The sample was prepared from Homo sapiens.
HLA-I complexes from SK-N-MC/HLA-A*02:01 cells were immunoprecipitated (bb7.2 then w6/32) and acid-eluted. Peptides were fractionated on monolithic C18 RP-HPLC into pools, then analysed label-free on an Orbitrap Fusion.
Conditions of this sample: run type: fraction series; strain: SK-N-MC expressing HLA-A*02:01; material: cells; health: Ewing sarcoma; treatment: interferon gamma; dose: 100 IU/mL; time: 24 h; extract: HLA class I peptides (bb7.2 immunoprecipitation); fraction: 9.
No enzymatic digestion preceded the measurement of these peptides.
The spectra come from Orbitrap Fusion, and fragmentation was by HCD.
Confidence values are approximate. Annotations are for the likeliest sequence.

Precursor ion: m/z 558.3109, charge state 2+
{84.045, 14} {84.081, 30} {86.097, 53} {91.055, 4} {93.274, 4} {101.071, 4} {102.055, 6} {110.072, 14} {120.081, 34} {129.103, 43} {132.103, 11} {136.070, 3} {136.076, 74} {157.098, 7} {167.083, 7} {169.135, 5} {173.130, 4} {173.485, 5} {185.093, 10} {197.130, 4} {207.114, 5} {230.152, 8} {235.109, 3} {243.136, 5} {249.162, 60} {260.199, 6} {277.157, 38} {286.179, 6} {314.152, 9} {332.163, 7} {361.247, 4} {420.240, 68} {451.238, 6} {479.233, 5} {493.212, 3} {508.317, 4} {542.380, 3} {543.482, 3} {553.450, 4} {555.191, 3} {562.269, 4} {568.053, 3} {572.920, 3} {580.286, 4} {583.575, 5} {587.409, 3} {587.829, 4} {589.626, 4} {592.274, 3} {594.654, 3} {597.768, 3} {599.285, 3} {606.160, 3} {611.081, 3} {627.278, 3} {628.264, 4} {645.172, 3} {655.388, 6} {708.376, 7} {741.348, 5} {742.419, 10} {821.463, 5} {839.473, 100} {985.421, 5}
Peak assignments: {"132.103": "y1 +L", "260.199": "y2 +K", "361.247": "y3 +T", "508.317": "y4 +F", "655.388": "y5 +F", "742.419": "y6 +S", "839.473": "y7 +P", "420.240": "y7^2", "277.157": "b2 +YL", "821.463": "y7-H2O", "249.162": "a2", "157.098": "PS-CO internal", "167.083": "PS-H2O internal", "185.093": "PS internal", "207.114": "SF-CO internal", "230.152": "TK internal", "235.109": "SF internal", "314.152": "PSF-H2O internal", "332.163": "PSF internal", "479.233": "PSFF internal", "708.376": "PSFFTK internal", "84.081": "Imm-K-NH3", "86.097": "Imm-L/I", "120.081": "Imm-F", "136.076": "Imm-Y"}
What it could be:
1. YLPSFFTKL - 99%
Mods: none
Elemental formula: C57H82N10O13
Calculated monoisotopic mass: 1114.6063 Da
Matched intensity: 73%
Bond coverage: 7 of 8
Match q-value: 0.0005
Source protein: Nuclear receptor corepressor 1 (NCOR1, O75376)
Species: Homo sapiens
Precursor neutral mass: 1114.607 Da